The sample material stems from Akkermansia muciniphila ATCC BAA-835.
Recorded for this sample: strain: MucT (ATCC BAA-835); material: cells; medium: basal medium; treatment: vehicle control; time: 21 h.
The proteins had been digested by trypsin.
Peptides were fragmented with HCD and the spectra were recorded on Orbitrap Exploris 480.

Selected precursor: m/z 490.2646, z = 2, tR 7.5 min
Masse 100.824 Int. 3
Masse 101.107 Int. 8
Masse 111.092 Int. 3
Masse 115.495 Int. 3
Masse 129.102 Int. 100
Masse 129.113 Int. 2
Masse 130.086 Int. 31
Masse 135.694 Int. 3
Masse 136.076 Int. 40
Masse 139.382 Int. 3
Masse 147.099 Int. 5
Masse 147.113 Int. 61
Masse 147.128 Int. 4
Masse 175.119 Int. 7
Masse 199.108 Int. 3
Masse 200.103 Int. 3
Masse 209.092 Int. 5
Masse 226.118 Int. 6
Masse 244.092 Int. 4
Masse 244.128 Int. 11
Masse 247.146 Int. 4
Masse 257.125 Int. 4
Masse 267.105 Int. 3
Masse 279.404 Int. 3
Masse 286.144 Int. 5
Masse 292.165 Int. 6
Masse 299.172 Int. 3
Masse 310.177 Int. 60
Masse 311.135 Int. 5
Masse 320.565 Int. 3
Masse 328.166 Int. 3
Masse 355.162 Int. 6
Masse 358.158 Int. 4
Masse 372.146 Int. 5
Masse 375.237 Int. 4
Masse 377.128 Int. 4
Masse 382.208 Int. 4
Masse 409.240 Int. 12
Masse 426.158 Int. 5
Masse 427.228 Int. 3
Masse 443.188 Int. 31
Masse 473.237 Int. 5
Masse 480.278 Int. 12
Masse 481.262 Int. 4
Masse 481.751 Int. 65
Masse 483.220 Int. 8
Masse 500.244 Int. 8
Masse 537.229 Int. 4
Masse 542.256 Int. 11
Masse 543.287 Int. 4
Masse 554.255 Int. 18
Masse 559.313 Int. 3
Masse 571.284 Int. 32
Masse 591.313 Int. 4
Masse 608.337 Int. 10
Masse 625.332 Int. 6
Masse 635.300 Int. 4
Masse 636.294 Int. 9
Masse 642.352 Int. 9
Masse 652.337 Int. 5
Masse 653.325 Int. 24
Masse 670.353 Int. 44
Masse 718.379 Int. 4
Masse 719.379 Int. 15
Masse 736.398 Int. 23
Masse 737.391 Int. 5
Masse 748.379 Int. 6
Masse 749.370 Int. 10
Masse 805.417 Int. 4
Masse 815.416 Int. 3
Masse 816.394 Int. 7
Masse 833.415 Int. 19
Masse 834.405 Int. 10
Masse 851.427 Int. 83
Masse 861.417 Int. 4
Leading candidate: KDQQAVYK (confident, 99%)
Modifications: none
Formula: C43H70N12O14
Share of listed intensity explained: 84%
Cleavages seen: 7 of 7
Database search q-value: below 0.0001
Source protein: Ribonuclease G (Amuc_0541, B2UP09)
Position in protein: 367-374
Species: Akkermansia muciniphila
Neutral mass: 978.515 Da
Residues whose order the peaks leave open: none
Explained peaks: 101.107: a1, 129.102: y1-H2O, 130.086: y1-NH3, 136.076: Imm-Y, 147.113: y1, 200.103: internal QA, 226.118: b2-H2O, 244.092: internal DQ, 244.128: b2, 257.125: internal QQ, 286.144: b5^2, 292.165: y2-H2O, 299.172: internal QAV, 310.177: y2, 355.162: b3-NH3, 409.240: y3, 427.228: internal QQAV, 443.188: internal DQQA, 480.278: y4, 481.262: prec-H2O^2, 481.751: prec-NH3^2, 483.220: b4-NH3, 500.244: b4, 543.287: a5, 554.255: b5-NH3, 571.284: b5, 591.313: y5-NH3, 608.337: y5, 642.352: a6, 652.337: b6-H2O, 653.325: b6-NH3, 670.353: b6, 719.379: y6-NH3, 736.398: y6, 805.417: a7, 815.416: b7-H2O, 816.394: b7-NH3, 833.415: b7, 834.405: y7-NH3, 851.427: y7